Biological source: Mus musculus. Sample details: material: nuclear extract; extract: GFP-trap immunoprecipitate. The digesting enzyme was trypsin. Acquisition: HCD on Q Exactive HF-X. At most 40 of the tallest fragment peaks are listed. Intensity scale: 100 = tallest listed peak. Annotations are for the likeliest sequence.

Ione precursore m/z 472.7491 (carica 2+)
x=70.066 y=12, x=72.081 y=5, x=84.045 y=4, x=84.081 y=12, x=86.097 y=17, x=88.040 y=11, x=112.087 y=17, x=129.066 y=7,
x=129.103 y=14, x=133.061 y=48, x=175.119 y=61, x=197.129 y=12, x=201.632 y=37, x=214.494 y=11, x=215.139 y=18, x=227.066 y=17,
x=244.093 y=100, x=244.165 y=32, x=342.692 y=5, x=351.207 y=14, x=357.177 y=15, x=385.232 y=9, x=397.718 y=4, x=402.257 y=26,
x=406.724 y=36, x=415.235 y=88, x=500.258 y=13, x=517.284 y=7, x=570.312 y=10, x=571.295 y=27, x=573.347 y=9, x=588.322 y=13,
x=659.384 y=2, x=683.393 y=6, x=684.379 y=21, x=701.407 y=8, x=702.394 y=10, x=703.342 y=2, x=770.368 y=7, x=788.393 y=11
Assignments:
b2: 244.093
y7(2+): 415.235
y1: 175.119
y7-NH3(2+): 406.724
y5-NH3: 571.295
y3: 402.257
y6-NH3: 684.379
Imm-L/I: 86.097
Imm-R-NH3: 112.087
b2-NH3: 227.066
b3: 357.177
y6(2+): 351.207
y4-NH3: 500.258
y5: 588.322
a1: 88.040
y5-H2O: 570.312
y3-NH3: 385.232
y6: 701.407
y4: 517.284
y6-H2O: 683.393
y6-NH3(2+): 342.692
Imm-Q-NH3: 84.045
Likeliest peptide: DQLADARR (confidence 99%)
Modifications: none; Intensity explained: 68%; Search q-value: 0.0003; Observed mass: 943.484 Da